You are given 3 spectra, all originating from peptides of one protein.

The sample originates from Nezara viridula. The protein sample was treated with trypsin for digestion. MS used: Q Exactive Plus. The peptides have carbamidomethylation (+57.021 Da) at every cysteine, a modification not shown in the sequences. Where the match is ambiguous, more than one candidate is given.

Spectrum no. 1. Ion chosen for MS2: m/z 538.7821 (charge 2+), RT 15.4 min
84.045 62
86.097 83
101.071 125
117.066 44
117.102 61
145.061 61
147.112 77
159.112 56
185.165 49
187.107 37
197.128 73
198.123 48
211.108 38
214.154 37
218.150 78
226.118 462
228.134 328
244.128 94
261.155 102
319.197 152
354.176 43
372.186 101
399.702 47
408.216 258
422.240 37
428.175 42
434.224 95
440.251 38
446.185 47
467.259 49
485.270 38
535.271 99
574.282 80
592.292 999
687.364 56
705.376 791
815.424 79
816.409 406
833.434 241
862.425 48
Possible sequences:
1. GSVQLGTDTAK (0.99)
Annotated peaks:
ion	m/z
y(6)	592.292
y(7)	705.376
b(3)-H2O	226.118
y(8)-NH3	816.409
internal VQ	228.134
y(8)-H2O++	408.216
y(8)	833.434
y(3)	319.197
imm. Q	101.071
b(4)	372.186
y(5)	535.271
y(4)	434.224
b(3)	244.128
imm. L/I	86.097
y(6)-H2O	574.282
y(8)-H2O	815.424
y(2)	218.150
y(1)	147.112
imm. Q-NH3	84.045
b(2)	145.061
internal SV-CO	159.112
y(7)-H2O	687.364
b(5)-H2O	467.259
a(2)	117.066
b(4)-H2O	354.176
b(5)	485.270
internal SV	187.107

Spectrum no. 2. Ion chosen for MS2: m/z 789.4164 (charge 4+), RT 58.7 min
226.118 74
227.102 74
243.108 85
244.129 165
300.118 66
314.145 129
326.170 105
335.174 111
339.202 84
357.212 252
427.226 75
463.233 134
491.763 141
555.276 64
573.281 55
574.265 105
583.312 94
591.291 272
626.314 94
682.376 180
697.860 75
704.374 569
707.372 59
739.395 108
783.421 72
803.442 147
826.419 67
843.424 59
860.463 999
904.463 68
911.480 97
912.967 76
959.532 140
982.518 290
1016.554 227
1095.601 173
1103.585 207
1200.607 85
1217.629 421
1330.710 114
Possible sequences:
1. DKIPEVTQALSETVANQINSGVGVIQQGMK (0.99)
Annotated peaks:
ion	m/z
y(8)	860.463
y(6)	704.374
y(12)	1217.629
b(9)	982.518
y(5)	591.291
b(3)	357.212
y(10)	1016.554
y(11)	1103.585
b(6)	682.376
b(10)	1095.601
b(2)	244.129
y(7)	803.442
b(9)++	491.763
y(9)	959.532
y(4)	463.233
internal ANQ	314.145
y(13)	1330.710
y(3)	335.174
internal PEV	326.170
y(5)-NH3	574.265
b(8)	911.480
internal PEVTQA	626.314
b(5)	583.312
y(12)-NH3	1200.607
internal NQ	243.108
b(3)-H2O	339.202
b(17)++	912.967
b(13)-H2O++	697.860
internal ANQI	427.226
b(2)-NH3	227.102
b(2)-H2O	226.118
b(7)	783.421
b(17)-NH3++	904.463
internal PEVTQ	555.276

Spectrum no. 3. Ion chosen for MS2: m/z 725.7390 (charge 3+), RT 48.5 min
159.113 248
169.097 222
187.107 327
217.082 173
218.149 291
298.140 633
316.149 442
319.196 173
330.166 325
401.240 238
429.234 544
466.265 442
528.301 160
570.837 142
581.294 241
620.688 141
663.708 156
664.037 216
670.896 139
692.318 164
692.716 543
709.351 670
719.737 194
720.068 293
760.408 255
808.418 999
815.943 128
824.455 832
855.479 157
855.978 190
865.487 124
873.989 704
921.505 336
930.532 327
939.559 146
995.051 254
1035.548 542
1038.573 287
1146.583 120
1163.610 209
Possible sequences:
1. VSELVKDKIQNLVQDFTAK (0.99)
Annotated peaks:
ion	m/z
y(7)	808.418
y(14)++	824.455
y(15)++	873.989
y(6)	709.351
b(3)-H2O	298.140
b(4)	429.234
y(18)+++	692.716
y(9)	1035.548
b(3)	316.149
y(4)	466.265
y(8)	921.505
b(2)	187.107
y(16)++	930.532
internal SEL	330.166
prec-NH3+++	720.068
y(2)	218.149
y(18)++	1038.573
y(13)++	760.408
y(17)++	995.051
a(2)	159.113
y(5)	581.294
a(4)	401.240
b(2)-H2O	169.097
y(17)+++ M+1	664.037
y(10)	1163.610
prec-H2O+++	719.737
b(15)++ M+1	855.978
y(3)	319.196
internal SE	217.082
y(6)-NH3	692.318
b(5)	528.301
b(15)++	855.479
y(17)+++	663.708
b(10)++	570.837
y(16)+++	620.688
y(14)-NH3++	815.943
y(15)-NH3++	865.487
y(10)-NH3	1146.583

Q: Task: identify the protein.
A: Neuropeptide (NEZAVI_LOCUS15768, A0A9P0MZJ6).

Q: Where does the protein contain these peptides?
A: VSELVKDKIQNLVQDFTAK (166-184), DKIPEVTQALSETVANQINSGVGVIQQGMK (266-295), GSVQLGTDTAK (376-386).

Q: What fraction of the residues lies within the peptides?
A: The peptides include 60 of the 402 residues of the protein (15%).